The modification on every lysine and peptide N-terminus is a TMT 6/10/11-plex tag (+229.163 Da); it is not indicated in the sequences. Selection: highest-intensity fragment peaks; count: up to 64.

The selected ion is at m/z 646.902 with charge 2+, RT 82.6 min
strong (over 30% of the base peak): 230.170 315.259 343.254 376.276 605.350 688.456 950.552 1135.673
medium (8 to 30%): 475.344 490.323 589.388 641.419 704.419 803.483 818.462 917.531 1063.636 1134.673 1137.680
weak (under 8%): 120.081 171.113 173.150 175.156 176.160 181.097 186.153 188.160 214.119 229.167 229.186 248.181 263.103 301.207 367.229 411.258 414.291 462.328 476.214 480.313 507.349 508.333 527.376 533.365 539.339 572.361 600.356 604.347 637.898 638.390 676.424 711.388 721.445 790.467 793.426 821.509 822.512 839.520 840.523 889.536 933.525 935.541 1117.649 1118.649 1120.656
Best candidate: IFDVNVK
Confidence: almost certain
Formula: C55[13C]8H103N11[15N]2O15 | Theoretical neutral mass: 1291.7906 Da | Protein match: Dehydrogenase/reductase 4 (Dhrs4, Q9VRJ4) | Taxon: Drosophila melanogaster | Precursor neutral mass: 1291.789 Da | Stretches of unproven order: none
Annotated peaks:
120.081 Imm-F
214.119 int(VN)
230.170 cleaved tag
263.103 int(FD)
315.259 a1
343.254 b1
376.276 y1
462.328 a2
475.344 y2
476.214 int(FDVN)
490.323 b2
572.361 y3-NH3
589.388 y3
605.350 b3
637.898 parent-H2O²⁺
638.390 parent-NH3²⁺
676.424 a4
688.456 y4
704.419 b4
790.467 a5
803.483 y5
818.462 b5
889.536 a6
917.531 b6
933.525 y6-NH3
950.552 y6

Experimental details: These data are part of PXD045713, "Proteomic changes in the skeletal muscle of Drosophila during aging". The sample is from Drosophila melanogaster. Sample details: run type: fraction series; strain: w1118; material: thorax (skeletal muscle), male; mixed conditions: age 1 week and 8 weeks; fraction: 6. Protease: trypsin. Instrument: Orbitrap Fusion (fragmentation by HCD).